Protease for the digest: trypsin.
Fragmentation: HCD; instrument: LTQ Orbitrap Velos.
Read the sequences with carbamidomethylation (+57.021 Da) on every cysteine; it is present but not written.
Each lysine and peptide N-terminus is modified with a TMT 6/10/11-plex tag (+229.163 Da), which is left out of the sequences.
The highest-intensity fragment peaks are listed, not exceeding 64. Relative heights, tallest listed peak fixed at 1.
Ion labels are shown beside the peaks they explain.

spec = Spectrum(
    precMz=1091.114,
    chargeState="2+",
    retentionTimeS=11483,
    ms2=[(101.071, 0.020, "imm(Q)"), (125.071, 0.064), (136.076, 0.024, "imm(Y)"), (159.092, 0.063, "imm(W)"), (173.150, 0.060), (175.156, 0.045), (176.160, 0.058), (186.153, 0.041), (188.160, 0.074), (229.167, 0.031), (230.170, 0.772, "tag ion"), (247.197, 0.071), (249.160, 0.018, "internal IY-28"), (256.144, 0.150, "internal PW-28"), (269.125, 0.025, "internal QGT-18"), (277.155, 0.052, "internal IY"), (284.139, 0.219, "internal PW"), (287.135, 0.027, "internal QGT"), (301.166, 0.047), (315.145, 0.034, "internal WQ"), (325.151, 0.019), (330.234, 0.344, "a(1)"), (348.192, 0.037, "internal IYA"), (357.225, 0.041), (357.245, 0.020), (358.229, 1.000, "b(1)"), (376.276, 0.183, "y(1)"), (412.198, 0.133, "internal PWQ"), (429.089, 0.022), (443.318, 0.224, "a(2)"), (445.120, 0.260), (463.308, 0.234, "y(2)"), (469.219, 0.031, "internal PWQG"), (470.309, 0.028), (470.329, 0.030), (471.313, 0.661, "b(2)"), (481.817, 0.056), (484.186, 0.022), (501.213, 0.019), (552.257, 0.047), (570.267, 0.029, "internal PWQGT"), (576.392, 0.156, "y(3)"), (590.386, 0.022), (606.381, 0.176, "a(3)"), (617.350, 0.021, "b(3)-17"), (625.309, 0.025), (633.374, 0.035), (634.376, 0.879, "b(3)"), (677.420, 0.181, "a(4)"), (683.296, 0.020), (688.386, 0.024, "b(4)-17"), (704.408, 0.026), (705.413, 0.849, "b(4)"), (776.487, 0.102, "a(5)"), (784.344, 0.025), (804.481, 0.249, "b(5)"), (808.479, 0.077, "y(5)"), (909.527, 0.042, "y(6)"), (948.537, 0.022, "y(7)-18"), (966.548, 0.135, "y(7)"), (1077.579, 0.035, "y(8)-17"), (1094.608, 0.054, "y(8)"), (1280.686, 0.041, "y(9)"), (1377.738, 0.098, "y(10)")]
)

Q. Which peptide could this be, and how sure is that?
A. QIYAVPWQGTMTLSK (99%)

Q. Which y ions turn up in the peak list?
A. y1, y2, y3, y5, y6, y7, y8, y9 and y10.

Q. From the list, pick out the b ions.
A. b1, b2, b3, b4 and b5.

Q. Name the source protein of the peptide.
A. Cystatin-C (CST3, P01034), residues 126 to 140.